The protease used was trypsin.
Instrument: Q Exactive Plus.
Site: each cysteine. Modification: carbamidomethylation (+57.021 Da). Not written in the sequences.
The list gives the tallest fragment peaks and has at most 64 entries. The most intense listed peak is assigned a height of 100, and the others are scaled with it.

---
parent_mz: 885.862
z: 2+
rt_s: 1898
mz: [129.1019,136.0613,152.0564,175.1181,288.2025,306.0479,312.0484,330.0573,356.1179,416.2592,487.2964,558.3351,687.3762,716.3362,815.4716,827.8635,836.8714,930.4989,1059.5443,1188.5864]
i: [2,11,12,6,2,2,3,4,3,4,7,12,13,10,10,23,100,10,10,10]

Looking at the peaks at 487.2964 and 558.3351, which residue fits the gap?
Here the gap is 71.0387, a match for alanine (A) with its residue mass of 71.0371.

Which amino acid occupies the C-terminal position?
That is arginine (R).

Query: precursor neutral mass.
By the relation M = (m/z − 1.00728) × 2, M is 1769.709 Da.

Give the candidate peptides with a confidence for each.
GS[+79.9663]DNEEEDKEAAQLR, probability 0.99

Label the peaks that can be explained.
mz,ion
836.8714,p-H3PO4²⁺
687.3762,y6
558.3351,y5
716.3362,y12²⁺
930.4989,y8
815.4716,y7
1188.5864,y10
1059.5443,y9
487.2964,y4
175.1181,y1
416.2592,y3
356.1179,b4-H3PO4
288.2025,y2